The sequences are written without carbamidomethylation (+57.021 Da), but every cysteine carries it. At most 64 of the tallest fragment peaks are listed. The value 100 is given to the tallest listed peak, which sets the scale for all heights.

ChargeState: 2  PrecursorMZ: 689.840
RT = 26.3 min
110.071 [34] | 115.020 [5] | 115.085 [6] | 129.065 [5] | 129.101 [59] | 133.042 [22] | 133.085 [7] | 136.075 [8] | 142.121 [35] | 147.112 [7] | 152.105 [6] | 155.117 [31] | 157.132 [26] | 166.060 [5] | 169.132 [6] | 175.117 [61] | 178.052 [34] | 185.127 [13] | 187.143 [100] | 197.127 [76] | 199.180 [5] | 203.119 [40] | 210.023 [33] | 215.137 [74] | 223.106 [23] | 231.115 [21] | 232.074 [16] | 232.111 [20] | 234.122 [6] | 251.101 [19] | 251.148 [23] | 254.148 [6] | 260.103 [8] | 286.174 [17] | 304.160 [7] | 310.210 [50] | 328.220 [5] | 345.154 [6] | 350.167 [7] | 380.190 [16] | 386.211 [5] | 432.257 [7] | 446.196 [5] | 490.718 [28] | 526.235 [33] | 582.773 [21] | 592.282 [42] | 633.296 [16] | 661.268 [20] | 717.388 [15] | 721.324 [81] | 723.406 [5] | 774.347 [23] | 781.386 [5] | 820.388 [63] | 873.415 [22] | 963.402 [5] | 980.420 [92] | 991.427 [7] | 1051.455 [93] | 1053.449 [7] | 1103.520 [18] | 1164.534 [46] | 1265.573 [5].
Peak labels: 175.117 -> y(1) +R, 304.160 -> y(2) +E, 432.257 -> y(3) +K, 592.282 -> y(4) +C, 721.324 -> y(5) +E, 820.388 -> y(6) +V, 980.420 -> y(7) +C, 490.718 -> y(7)^2, 1051.455 -> y(8) +A, 526.235 -> y(8)^2, 1164.534 -> y(9) +L, 582.773 -> y(9)^2, 633.296 -> y(10)^2 +T, 215.137 -> b(2) +IT, 328.220 -> b(3) +L, 963.402 -> y(7)-NH3, 197.127 -> b(2)-H2O, 310.210 -> b(3)-H2O, 187.143 -> a(2), 157.132 -> internal LA-CO, 185.127 -> internal LA, 232.074 -> internal AC, 232.111 -> internal CV-CO, 260.103 -> internal CV, 286.174 -> internal TLA, 345.154 -> internal LAC, 133.042 -> immonium C(cam)
Best candidate: ITLACVECKER (confidence 0.99)
Modified residues: only the fixed ones
Formula: C56H99N17O19S2
Intensity explained: 64%
Cleavages seen: 10 of 10
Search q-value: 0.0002
Protein: Large ribosomal subunit protein bL33B (rpmG2, P66233)
Protein positions: 10-20

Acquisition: Sampled organism(s): Streptomyces coelicolor A3(2). YEME cultures treated with 0.25 µg/ml tetracycline for 2 h; 70S ribosomes purified by sucrose gradient, urea denatured, reduced, alkylated, trypsin digested, C18 cleaned; nanoLC C18 100 min gradient, Q Exactive HCD, label-free quantification in MaxQuant. Sample details: strain: A3(2); material: 70S ribosome fraction; genotype: wild type; treatment: untreated. Proteolysis: trypsin. Spectra were recorded on Q Exactive using HCD fragmentation.